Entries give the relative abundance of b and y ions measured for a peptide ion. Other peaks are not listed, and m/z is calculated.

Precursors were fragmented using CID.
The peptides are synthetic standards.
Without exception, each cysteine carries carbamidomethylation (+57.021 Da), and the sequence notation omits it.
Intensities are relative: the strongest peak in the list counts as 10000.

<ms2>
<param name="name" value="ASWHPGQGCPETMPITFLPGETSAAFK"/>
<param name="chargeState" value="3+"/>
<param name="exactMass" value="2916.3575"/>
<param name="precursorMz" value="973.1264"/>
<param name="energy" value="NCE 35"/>
<mass>294.181 454.230 624.335 654.775 720.295 739.898 753.378 768.822 805.418 810.399 825.364 855.942 875.887 907.452 920.464 949.422 981.400 1005.964 1020.536 1054.490 1078.452 1083.001 1147.522 1167.604 1170.056 1207.495 1218.582 1268.652 1308.543 1312.599 1381.736 1386.133 1439.583 1478.789</mass>
<intensity>100 200 200 200 1000 1200 200 200 300 500 700 100 700 10000 200 1600 300 3701 1899 300 100 100 200 1300 200 300 200 1400 300 300 200 200 1600 1700</intensity>
<ion>"y2" "y9^2+" "y6" "b12^2+" "b13^2+" "y14^2+" "y7" "b14^2+" "y15^2+" "y8" "b15^2+" "y16^2+" "b16^2+" "y9" "y17^2+" "b17^2+" "b9" "b18^2+" "y10" "b19^2+" "b10" "b20^2+" "b21^2+" "y11" "y22^2+" "b11" "y23^2+" "y12" "b12" "b25^2+" "y13" "b26^2+" "b13" "y14"</ion>
</ms2>

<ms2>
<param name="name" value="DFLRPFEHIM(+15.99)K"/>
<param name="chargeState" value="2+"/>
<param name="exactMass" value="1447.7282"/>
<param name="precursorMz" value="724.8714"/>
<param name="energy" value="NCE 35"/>
<mass>294.148 407.232 521.759 532.288 537.282 544.291 578.301 593.824 629.341 651.819 667.358 673.334 776.409 820.402 905.452 917.455 1042.510 1073.556 1155.595 1302.630</mass>
<intensity>1318 879 3516 2087 220 2637 3735 330 1868 10000 8901 549 769 110 5054 2087 3735 220 6592 220</intensity>
<ion>"y2" "y3" "b8^2+" "b4" "y8^2+" "y4" "b9^2+" "y9^2+" "b5" "b10^2+" "y10^2+" "y5" "b6" "y6" "b7" "y7" "b8" "y8" "b9" "b10"</ion>
</ms2>

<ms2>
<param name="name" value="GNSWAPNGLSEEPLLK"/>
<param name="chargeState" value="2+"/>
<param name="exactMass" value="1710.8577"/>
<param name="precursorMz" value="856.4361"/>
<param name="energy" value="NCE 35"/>
<mass>445.183 470.334 516.220 598.830 599.376 634.348 727.316 728.419 770.904 815.451 827.925 897.421 928.535 984.453 985.556 1099.599 1113.496 1196.652 1242.539 1267.689 1452.675 1453.769 1565.759</mass>
<intensity>100 1400 1000 400 800 900 1899 1200 600 1899 100 900 300 200 600 200 300 10000 800 2400 100 200 400</intensity>
<ion>"b4" "y4" "b5" "y11^2+" "y5" "y12^2+" "b7" "y6" "y14^2+" "y7" "y15^2+" "b9" "y8" "b10" "y9" "y10" "b11" "y11" "b12" "y12" "b14" "y13" "b15"</ion>
</ms2>

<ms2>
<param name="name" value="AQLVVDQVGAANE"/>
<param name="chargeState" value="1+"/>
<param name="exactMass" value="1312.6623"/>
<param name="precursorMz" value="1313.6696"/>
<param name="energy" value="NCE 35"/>
<mass>412.255 511.324 560.267 626.351 688.326 754.409 803.353 853.478 902.421 910.499 981.536 1001.490 1052.573 1114.574 1166.616</mass>
<intensity>200 600 500 400 800 1899 1100 8301 800 1300 6401 400 10000 700 4099</intensity>
<ion>"b4" "b5" "y6" "b6" "y7" "b7" "y8" "b8" "y9" "b9" "b10" "y10" "b11" "y11" "b12"</ion>
</ms2>